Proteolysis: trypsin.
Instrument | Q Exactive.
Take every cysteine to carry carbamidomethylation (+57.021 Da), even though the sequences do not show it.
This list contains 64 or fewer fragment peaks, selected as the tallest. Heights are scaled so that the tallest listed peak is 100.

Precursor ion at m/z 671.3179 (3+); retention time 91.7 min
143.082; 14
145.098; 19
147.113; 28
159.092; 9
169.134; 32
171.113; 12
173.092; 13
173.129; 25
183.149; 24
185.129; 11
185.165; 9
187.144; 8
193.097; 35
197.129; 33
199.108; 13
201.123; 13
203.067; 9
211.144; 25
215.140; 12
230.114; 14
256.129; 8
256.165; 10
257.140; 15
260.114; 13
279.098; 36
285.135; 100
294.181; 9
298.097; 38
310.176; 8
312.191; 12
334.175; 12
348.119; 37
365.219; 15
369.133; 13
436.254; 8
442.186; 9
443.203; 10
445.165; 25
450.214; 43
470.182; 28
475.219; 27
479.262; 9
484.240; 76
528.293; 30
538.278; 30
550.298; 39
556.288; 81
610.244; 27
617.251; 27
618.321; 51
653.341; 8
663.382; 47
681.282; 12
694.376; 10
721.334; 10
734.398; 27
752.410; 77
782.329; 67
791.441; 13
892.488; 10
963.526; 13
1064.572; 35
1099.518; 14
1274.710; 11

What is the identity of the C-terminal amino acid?
The residue is phenylalanine (F).

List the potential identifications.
{"FHTGLPVYDSITACHFF": 0.99}

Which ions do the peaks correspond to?
b2 at 285.135; b5 at 556.288; b7 at 752.410; y6 at 782.329; y3 at 450.214; b5-18 at 538.278; a5 at 528.293; internal-TACH at 470.182; internal-PVYD at 475.219; y4 at 610.244; b7-18 at 734.398; internal-CHF at 445.165; a2 at 257.140; b10-18 at 1099.518; internal-ACH at 369.133; y5 at 681.282; b4 at 443.203; b6 at 653.341

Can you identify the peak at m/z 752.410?
Peak at m/z 752.410, assigned b7: the first 7 residues (FHTGLPV), charge 1+.

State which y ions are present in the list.
y3, y4, y5 and y6.